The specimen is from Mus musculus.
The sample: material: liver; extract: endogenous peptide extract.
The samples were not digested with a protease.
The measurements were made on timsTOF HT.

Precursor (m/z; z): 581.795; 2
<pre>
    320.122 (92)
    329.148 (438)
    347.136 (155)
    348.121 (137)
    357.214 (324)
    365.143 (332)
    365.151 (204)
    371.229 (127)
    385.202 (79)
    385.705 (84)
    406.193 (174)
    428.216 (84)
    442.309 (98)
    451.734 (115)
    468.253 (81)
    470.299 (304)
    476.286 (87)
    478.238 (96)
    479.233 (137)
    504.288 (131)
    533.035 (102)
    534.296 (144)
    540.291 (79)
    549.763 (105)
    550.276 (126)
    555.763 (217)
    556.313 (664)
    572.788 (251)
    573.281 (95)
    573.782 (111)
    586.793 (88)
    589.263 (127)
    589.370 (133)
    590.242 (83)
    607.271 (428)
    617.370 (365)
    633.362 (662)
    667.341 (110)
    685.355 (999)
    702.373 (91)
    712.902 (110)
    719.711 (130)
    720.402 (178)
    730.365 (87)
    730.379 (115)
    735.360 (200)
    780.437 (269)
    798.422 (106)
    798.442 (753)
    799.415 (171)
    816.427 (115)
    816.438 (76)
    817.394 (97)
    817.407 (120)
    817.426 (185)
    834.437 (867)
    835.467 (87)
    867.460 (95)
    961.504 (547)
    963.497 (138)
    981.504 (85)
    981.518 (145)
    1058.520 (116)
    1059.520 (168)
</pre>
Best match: NSYLEKVFY
Match confidence: very high, 99%
Mods: none
Formula: C56H79N11O16
Share of listed intensity explained: 61%
Bonds covered: 7 of 8
Protein: L-gulonolactone oxidase (Gulo, P58710)
Observed mass: 1161.575 Da
Order taken from the database: N1-S2
Peak identities: 329.15 -> y2, 347.14 -> b3-18, 348.12 -> b3-17, 357.21 -> internal EKV, 365.14 -> b3, 371.23 -> internal LEK, 428.22 -> y3, 470.30 -> internal LEKV, 478.24 -> b4, 534.30 -> internal YLEK, 556.31 -> y4, 572.79 -> precursor-18(2+), 573.28 -> precursor-17(2+), 573.78 -> precursor-17(2+)+i, 589.26 -> b5-18, 590.24 -> b5-17, 607.27 -> b5, 667.34 -> y5-18, 685.36 -> y5, 735.36 -> b6, 780.44 -> y6-18, 798.44 -> y6, 816.43 -> b7-18, 817.41 -> b7-17, 834.44 -> b7, 961.50 -> y7, 963.50 -> b8-18, 981.50 -> b8